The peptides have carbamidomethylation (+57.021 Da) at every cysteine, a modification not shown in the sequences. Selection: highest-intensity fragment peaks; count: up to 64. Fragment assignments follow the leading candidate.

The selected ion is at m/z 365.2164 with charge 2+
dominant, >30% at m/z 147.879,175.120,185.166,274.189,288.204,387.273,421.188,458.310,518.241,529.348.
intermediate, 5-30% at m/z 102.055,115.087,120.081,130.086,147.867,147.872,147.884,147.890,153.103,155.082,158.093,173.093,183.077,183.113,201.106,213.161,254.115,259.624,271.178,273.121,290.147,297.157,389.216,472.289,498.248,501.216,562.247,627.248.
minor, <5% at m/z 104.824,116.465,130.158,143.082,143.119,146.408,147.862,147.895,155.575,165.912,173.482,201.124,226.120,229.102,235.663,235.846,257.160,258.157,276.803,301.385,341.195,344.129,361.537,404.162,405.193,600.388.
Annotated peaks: 175.120 y1 +R, 288.204 y2 +L, 387.273 y3 +V, 458.310 y4 +A, 529.348 y5 +A, 600.388 y6 +A, 158.093 y1-NH3, 271.178 y2-NH3, 183.077 b2-H2O, 254.115 b3-H2O, 102.055 a1, 173.093 a2
First choice: EAAAVLR, 99%
Elemental formula: C31H56N10O10 | Calculated mass: 728.4181 Da | Error: +0.2 ppm | Intensity explained: 32% | Backbone bonds with an ion: 6 of 6 | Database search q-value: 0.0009 | Source protein: 3-isopropylmalate dehydratase large subunit (leuC, Q726X4) | Position in protein: 310-316 | Protein's organism: Nitratidesulfovibrio vulgaris | Neutral mass: 728.418 Da | Stretches of unproven order: none

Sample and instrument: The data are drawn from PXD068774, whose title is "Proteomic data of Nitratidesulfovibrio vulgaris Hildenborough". Source species: Nitratidesulfovibrio vulgaris str. Hildenborough. The sample: strain: Hildenborough DSM 644; material: whole cell pellet; treatment: no sulfamethoxazole; dose: 0 µM; medium: hydrogen, acetate, sulfate; time: day 31, late stationary phase; extract: tryptic digest of crude extract. The protein sample was treated with trypsin for digestion. MS/MS on Orbitrap Fusion, fragmentation by HCD.